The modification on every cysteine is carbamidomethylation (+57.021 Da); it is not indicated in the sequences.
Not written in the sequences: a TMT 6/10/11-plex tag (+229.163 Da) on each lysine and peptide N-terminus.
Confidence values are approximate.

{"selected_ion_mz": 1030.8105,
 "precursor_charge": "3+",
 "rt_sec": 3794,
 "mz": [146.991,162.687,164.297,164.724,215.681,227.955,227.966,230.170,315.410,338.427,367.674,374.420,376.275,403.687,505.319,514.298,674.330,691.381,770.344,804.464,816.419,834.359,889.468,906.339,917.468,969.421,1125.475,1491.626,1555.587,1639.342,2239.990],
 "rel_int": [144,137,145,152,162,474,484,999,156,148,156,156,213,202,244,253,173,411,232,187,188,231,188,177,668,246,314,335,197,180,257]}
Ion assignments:
* 230.170 = tag ion
* 691.381 = y4
* 1125.475 = b6
* 514.298 = b2
* 505.319 = y2
* 834.359 = b4
* 376.275 = y1
* 804.464 = y5
* 674.330 = b3
Assignment: HFCCYQCDEPLAGQQYIADEK
Probability correct: 90%
Runners-up: none
Molecular formula: C128[13C]8H202N32[15N]2O42S3
Precursor error: +0.3 ppm
Share of listed intensity explained: 37%

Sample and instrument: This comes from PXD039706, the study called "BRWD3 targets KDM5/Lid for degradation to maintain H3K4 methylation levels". In terms of species, the sample is from Drosophila melanogaster. Sample details: material: embryos; time: 18-24 h after egg laying; extract: anti-HA immunoprecipitation; mixed conditions: BRWD3-HA IP and Oregon-R control IP, 3 replicates each. Proteins were subjected to digestion with trypsin. Data were collected with HCD fragmentation on Orbitrap Fusion.